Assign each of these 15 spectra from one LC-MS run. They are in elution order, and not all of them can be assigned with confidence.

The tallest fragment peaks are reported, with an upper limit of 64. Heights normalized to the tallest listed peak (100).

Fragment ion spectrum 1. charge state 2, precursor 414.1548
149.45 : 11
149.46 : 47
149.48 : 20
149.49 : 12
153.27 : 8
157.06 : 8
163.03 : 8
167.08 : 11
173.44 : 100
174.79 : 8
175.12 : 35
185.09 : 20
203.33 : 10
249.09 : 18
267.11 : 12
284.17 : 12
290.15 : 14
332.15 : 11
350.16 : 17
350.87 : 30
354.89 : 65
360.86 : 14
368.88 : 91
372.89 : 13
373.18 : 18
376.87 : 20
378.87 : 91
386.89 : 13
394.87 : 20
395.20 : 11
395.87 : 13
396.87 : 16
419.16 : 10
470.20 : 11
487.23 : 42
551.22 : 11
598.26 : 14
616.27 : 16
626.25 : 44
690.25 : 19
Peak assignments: none
ID: unidentified

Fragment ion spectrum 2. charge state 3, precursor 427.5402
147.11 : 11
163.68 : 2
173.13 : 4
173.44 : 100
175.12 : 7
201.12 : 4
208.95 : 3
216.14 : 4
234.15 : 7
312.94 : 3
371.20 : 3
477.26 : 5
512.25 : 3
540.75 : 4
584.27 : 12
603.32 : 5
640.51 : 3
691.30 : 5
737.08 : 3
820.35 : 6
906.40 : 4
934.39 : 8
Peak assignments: [(147.11, "y1"), (234.15, "y2"), (512.25, "y9++"), (540.75, "y10++"), (584.27, "y11++"), (201.12, "b2"), (216.14, "y2-H2O"), (173.13, "a2")]
ID: LSGSSRDETNSK
Est. probability: 90%
Other possibilities: nothing close
Formula: C49H85N17O23
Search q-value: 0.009
Species: Clostridioides difficile
Order taken from the database: S4-N10

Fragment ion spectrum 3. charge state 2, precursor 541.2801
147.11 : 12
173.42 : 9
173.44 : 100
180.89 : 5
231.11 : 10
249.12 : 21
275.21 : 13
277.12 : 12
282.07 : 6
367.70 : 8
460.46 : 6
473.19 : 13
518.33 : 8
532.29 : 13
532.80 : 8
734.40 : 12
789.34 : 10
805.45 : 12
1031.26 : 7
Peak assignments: [(147.11, "y1"), (734.40, "y6"), (367.70, "y6++"), (805.45, "y7"), (277.12, "b2"), (249.12, "a2")]
ID: EFAKDKDTK
Est. probability: 65%
Other possibilities: another sequence or form [35%]

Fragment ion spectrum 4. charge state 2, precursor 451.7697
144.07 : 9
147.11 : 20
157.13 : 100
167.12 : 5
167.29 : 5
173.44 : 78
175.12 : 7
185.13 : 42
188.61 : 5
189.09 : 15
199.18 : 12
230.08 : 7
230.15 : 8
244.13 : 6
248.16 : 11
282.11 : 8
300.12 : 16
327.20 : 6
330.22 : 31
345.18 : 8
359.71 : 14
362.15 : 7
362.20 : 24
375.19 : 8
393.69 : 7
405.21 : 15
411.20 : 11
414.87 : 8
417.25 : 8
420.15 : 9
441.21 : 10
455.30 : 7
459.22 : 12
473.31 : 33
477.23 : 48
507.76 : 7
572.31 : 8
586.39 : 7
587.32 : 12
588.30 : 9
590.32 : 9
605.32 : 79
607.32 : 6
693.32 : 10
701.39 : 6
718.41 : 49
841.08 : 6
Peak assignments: [(147.11, "y1"), (248.16, "y2"), (362.20, "y3"), (477.23, "y4"), (605.32, "y5"), (718.41, "y6"), (359.71, "y6++"), (185.13, "b2"), (230.15, "y2-H2O"), (345.18, "y3-NH3"), (459.22, "y4-H2O"), (587.32, "y5-H2O"), (588.30, "y5-NH3"), (701.39, "y6-NH3"), (167.12, "b2-H2O"), (157.13, "a2"), (230.08, "DN internal"), (244.13, "KD internal")]
ID: ALIKDNTK
Est. probability: 98%
Other possibilities: nothing close
Formula: C39H71N11O13
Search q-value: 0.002
Species: Clostridioides difficile
Order taken from the database: A1-L2

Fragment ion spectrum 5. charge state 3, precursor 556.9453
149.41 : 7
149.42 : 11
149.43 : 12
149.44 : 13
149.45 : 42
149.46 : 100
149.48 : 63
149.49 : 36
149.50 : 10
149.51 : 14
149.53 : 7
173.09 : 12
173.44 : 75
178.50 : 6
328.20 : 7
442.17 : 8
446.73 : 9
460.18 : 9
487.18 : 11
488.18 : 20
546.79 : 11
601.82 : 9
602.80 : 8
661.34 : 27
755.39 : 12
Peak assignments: [(755.39, "y6"), (446.73, "y7++"), (546.79, "y9++"), (661.34, "y11++"), (601.82, "y10-H2O++"), (173.09, "a2")]
ID: EAFTQSIHNHSNRK
Est. probability: 90%
Other possibilities: nothing close
Formula: C70H109N25O23
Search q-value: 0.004
Species: Clostridioides difficile
Order taken from the database: E1-F3, T4-Q5, S6-I7, N9-K14

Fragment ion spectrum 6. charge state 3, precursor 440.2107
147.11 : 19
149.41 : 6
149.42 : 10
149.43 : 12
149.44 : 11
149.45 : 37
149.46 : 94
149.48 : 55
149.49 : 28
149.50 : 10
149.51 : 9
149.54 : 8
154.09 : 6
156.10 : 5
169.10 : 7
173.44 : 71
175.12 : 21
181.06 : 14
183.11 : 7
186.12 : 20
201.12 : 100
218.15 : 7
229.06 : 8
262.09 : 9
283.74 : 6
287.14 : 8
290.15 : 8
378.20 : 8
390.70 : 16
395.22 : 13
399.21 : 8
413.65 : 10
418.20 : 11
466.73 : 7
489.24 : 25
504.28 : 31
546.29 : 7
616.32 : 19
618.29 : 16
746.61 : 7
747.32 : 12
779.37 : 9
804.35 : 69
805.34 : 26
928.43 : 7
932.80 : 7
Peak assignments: [(175.12, "y1"), (290.15, "y2"), (418.20, "y3"), (489.24, "y4"), (618.29, "y5"), (747.32, "y6"), (804.35, "y7"), (466.73, "y8++"), (201.12, "a2")]
ID: DLTGKGEEAQDR
Est. probability: 90%
Other possibilities: nothing close
Formula: C52H87N17O23
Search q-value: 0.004
Species: Clostridioides difficile
Order taken from the database: D1-G4

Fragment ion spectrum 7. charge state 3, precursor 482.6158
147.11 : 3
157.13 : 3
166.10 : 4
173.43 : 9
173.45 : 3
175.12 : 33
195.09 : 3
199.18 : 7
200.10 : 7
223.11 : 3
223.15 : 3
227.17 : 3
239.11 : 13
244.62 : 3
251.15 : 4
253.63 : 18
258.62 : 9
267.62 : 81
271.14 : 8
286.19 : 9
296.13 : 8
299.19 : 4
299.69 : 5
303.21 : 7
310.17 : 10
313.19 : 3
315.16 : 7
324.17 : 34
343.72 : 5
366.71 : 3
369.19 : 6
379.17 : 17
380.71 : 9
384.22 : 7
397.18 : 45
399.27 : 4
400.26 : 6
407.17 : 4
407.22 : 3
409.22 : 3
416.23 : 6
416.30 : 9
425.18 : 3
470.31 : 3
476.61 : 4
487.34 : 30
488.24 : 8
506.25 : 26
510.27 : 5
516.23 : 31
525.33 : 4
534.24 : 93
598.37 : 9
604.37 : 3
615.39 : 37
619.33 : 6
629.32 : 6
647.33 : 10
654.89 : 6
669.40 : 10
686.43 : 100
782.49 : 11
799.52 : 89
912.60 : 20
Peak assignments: [(175.12, "y1"), (303.21, "y2"), (416.30, "y3"), (487.34, "y4"), (615.39, "y5"), (686.43, "y6"), (343.72, "y6++"), (799.52, "y7"), (400.26, "y7++"), (912.60, "y8"), (525.33, "y9++"), (604.37, "y11++"), (654.89, "y12++"), (239.11, "b2"), (397.18, "b4"), (534.24, "b5"), (267.62, "b5++"), (647.33, "b6"), (324.17, "b6++"), (380.71, "b7++"), (416.23, "b8++"), (286.19, "y2-NH3"), (399.27, "y3-NH3"), (470.31, "y4-NH3"), (598.37, "y5-NH3"), (299.69, "y5-NH3++"), (669.40, "y6-NH3"), (782.49, "y7-NH3"), (379.17, "b4-H2O"), (516.23, "b5-H2O"), (258.62, "b5-H2O++"), (629.32, "b6-H2O"), (315.16, "b6-H2O++"), (407.22, "b8-H2O++"), (369.19, "a4"), (506.25, "a5"), (619.33, "a6"), (476.61, "p-H2O+++"), (199.18, "IL-CO internal"), (200.10, "AQ internal"), (223.15, "HI-CO internal"), (227.17, "IL internal"), (251.15, "HI internal"), (271.14, "AQA internal"), (296.13, "SAH internal"), (313.19, "LAQ internal"), (384.22, "LAQA internal"), (409.22, "SAHI internal")]
ID: HTSAHILAQAIKR
Est. probability: 99%
Other possibilities: nothing close
Formula: C63H108N22O17
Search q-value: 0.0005
Species: Clostridioides difficile
Order taken from the database: S3-A4

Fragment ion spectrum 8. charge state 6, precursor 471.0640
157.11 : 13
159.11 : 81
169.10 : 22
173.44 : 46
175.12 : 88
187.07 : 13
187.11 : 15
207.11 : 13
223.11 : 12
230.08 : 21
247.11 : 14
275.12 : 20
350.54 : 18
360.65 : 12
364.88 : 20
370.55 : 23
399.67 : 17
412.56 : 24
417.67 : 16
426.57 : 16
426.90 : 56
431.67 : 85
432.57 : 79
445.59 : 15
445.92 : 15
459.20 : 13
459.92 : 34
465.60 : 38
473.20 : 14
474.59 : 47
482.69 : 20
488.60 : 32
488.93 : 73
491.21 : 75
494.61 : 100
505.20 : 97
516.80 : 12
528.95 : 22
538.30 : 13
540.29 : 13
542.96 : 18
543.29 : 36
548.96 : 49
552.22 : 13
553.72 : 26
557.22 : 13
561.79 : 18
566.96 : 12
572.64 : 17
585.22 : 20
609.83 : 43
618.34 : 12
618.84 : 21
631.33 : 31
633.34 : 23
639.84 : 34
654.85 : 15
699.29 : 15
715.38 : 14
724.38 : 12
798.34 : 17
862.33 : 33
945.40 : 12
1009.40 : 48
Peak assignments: [(175.12, "y1"), (370.55, "y10+++"), (432.57, "y12+++"), (465.60, "y13+++"), (494.61, "y14+++"), (548.96, "y15+++"), (572.64, "y16+++"), (585.22, "b4"), (862.33, "b6"), (431.67, "b6++"), (1009.40, "b7"), (505.20, "b7++"), (553.72, "b8++"), (157.11, "y1-H2O"), (639.84, "y12-NH3++"), (247.11, "b2-CH4SO"), (798.34, "b6-CH4SO"), (945.40, "b7-CH4SO")]
ID: YM(ox)HHYNFPAYSVGEARPSRGPGRR
Est. probability: 90%
Other possibilities: nothing close
Formula: C124H181N41O34S
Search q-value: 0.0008
Species: Clostridioides difficile
Order taken from the database: Y1-H4, Y5-N6, G13-E14, A15-R23

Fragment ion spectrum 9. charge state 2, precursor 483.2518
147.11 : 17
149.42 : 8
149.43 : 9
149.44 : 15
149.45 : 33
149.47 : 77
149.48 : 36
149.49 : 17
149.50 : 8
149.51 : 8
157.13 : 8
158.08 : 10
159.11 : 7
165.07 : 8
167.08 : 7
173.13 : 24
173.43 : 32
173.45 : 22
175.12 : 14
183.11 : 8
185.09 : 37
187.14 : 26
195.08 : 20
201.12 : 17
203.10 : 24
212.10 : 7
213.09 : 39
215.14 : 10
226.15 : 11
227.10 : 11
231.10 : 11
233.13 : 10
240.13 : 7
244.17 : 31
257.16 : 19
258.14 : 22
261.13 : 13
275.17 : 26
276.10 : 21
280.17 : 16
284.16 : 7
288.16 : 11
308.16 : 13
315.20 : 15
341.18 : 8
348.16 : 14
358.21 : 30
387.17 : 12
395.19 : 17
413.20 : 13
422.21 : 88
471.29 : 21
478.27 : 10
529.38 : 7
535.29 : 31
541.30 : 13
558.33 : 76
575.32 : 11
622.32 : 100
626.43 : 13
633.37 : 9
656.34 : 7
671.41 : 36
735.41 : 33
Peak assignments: [(147.11, "y1"), (275.17, "y2"), (422.21, "y3"), (535.29, "y4"), (622.32, "y5"), (735.41, "y6"), (231.10, "b2"), (257.16, "y2-H2O"), (258.14, "y2-NH3"), (358.21, "y3-CH4SO"), (471.29, "y4-CH4SO"), (558.33, "y5-CH4SO"), (671.41, "y6-CH4SO"), (213.09, "b2-H2O"), (413.20, "b4-H2O"), (203.10, "a2"), (348.16, "SIM(ox) internal")]
ID: ETLSIM(ox)QK
Est. probability: 95%
Other possibilities: nothing close
Formula: C40H72N10O15S
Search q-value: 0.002
Species: Clostridioides difficile
Order taken from the database: E1-T2

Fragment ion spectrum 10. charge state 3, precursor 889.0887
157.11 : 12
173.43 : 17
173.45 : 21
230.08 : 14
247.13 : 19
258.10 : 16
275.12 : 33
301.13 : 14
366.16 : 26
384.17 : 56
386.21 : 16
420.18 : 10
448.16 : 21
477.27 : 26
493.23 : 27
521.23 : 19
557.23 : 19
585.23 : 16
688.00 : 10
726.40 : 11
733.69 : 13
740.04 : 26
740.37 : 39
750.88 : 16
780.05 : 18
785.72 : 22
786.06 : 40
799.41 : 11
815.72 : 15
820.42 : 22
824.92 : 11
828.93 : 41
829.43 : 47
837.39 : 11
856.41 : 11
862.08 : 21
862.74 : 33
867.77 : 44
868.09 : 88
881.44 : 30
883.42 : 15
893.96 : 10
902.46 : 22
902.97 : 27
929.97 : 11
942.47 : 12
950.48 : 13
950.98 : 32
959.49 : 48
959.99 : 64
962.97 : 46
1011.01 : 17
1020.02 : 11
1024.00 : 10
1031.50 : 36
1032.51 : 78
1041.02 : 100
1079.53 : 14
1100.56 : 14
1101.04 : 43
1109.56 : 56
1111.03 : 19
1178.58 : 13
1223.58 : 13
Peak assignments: [(386.21, "y4"), (726.40, "y7"), (477.27, "y9++"), (828.93, "y16++"), (902.46, "y17++"), (959.49, "y18++"), (1041.02, "y19++"), (1109.56, "y20++"), (740.04, "y20+++"), (785.72, "y21+++"), (448.16, "b3"), (585.23, "b4"), (157.11, "y1-H2O"), (820.42, "y16-NH3++"), (893.96, "y17-NH3++"), (950.48, "y18-H2O++"), (950.98, "y18-NH3++"), (1032.51, "y19-NH3++"), (1100.56, "y20-H2O++"), (1101.04, "y20-NH3++"), (384.17, "b3-CH4SO"), (521.23, "b4-CH4SO"), (420.18, "a3"), (557.23, "a4"), (883.42, "p-NH3+++"), (740.37, "y20+++ M+1"), (786.06, "y21+++ M+1"), (829.43, "y16++ M+1"), (902.97, "y17++ M+1"), (959.99, "y18++ M+1")]
ID: YM(ox)HHYNFPAYSVGEARPSRGPGR
Est. probability: 90%
Other possibilities: nothing close
Formula: C118H169N37O33S
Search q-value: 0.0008
Species: Clostridioides difficile
Order taken from the database: Y1-M2, P8-E14, A15-R16, P17-R19, G20-R23

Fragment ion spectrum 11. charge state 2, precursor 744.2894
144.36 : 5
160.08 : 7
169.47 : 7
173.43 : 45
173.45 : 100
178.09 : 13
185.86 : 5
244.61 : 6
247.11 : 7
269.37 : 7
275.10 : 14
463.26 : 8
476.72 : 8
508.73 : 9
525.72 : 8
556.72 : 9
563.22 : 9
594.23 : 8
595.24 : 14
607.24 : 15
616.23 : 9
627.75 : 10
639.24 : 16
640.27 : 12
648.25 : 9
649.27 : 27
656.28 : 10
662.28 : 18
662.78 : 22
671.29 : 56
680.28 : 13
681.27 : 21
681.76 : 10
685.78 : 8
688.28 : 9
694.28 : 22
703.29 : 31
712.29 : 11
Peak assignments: none
ID: no confident match

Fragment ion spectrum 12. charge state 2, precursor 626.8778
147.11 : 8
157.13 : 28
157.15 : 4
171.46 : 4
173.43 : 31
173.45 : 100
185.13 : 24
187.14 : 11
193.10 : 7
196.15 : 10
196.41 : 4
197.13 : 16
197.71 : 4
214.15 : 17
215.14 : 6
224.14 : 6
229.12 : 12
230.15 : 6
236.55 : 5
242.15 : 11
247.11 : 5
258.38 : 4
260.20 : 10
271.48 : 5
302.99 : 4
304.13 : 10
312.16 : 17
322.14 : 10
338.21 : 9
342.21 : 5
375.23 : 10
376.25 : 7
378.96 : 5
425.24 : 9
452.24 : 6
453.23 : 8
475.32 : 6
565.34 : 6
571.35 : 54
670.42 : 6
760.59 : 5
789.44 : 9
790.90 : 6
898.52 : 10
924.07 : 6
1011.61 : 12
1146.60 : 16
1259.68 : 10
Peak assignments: [(147.11, "y1"), (260.20, "y2"), (375.23, "y3"), (571.35, "y5"), (670.42, "y6"), (898.52, "y8"), (1011.61, "y9"), (242.15, "b2"), (224.14, "b2-H2O"), (338.21, "b3-NH3"), (453.23, "b4-NH3"), (565.34, "b5-H2O"), (214.15, "a2"), (312.16, "PVD internal"), (425.24, "DLVP internal")]
ID: QLLDLVPVDLK
Est. probability: 98%
Other possibilities: nothing close
Formula: C58H101N13O17
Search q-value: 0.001
Species: Clostridioides difficile
Order taken from the database: Q1-L2, D4-L5, P7-V8

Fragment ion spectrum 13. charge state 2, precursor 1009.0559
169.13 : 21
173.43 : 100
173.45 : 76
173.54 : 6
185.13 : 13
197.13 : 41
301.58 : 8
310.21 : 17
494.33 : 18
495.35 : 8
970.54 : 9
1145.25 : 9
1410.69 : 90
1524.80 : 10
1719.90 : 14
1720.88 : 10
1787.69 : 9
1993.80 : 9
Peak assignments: none
ID: no peptide assigned

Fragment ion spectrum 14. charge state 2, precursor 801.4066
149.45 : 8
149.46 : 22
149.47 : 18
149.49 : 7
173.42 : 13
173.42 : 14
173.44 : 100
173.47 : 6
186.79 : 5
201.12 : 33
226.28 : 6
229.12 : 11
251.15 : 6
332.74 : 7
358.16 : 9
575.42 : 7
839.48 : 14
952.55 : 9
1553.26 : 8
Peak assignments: [(839.48, "y7"), (952.55, "y8"), (229.12, "b2"), (358.16, "b3"), (201.12, "a2")]
ID: DLEEYLHLLEEAK
Est. probability: 85%
Other possibilities: another sequence or form [15%]
Formula: C72H112N16O25
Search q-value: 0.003
Species: Clostridioides difficile
Order taken from the database: D1-L2, E4-Y5, H7-K13

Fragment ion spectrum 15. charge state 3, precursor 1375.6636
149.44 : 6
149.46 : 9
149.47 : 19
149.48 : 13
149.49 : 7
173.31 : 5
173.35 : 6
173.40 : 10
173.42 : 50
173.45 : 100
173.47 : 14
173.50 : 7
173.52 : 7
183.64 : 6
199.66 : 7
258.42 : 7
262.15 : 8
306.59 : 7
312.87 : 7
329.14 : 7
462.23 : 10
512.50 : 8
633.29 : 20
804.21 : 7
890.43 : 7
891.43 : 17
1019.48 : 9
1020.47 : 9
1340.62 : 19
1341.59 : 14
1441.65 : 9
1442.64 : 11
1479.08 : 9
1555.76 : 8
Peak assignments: none
ID: unidentified

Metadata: The sample analysed here came from Clostridioides difficile 630. Bait RNAs coupled to adaptor-biotin streptavidin Dynabeads M-270; lysate applied, washed, eluted with LDS sample buffer; LC-MS/MS on Orbitrap Fusion. Sample conditions: strain: 630; material: cell lysate; extract: RNA-bait pull-down eluate (streptavidin beads). The protease here was trypsin. MS2 spectra: HCD, acquired on Orbitrap Fusion.